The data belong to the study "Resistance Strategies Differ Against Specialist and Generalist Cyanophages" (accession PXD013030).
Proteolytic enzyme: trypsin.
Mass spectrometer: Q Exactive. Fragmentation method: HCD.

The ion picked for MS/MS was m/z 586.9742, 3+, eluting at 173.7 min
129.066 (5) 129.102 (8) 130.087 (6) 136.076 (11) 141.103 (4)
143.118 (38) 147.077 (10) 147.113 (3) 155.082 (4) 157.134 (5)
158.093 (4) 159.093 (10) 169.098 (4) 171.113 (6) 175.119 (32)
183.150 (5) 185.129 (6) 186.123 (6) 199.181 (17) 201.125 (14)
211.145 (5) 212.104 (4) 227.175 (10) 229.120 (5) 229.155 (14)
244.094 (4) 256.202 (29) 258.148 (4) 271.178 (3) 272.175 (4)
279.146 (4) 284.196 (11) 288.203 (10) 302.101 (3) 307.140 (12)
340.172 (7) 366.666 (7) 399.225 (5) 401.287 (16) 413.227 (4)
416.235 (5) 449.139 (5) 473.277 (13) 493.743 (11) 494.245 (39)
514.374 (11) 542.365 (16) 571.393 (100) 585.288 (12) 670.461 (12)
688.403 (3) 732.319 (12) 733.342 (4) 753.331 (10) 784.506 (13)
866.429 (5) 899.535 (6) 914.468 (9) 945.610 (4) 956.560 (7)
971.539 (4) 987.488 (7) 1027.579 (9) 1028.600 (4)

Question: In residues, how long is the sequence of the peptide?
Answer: 16 residues in total.

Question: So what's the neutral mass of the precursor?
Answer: 1757.901 Da [(m/z − 1.00728) × 3].

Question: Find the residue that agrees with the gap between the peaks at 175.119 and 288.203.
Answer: The two peaks differ by 113.084; this matches leucine or isoleucine (L/I), residue mass 113.084.

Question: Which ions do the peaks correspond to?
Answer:
- 175.119: y1 +R
- 288.203: y2 +L
- 401.287: y3 +L
- 514.374: y4 +L
- 571.393: y5 +G
- 670.461: y6 +V
- 784.506: y7 +N
- 899.535: y8 +D
- 956.560: y9 +G
- 1027.579: y10 +A
- 171.113: b1 +(cam)-L
- 284.196: b2 +L
- 399.225: b3 +D
- 585.288: b5 +EG
- 732.319: b6 +M(ox)
- 158.093: y1-NH3
- 271.178: y2-NH3
- 143.118: a1
- 256.202: a2
- 129.066: internal AG
- 199.181: internal LL-CO
- 201.125: internal LD-CO
- 227.175: internal LL
- 229.120: internal LD
- 244.094: internal AGD
- 302.101: internal DEG

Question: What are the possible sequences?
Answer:
1. (cam)-LLDEGM(ox)AGDNVGLLLR | 0.90

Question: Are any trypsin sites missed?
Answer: There are none.

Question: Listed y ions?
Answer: y1, y2, y3, y4, y5, y6, y7, y8, y9 and y10.

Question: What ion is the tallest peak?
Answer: The m/z 571.393 peak is y5, meaning the last 5 residues (GLLLR), charge 1+.

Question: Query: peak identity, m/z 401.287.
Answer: The peak at m/z 401.287 is the ion y3, which here means the last 3 residues (LLR), charge 1+.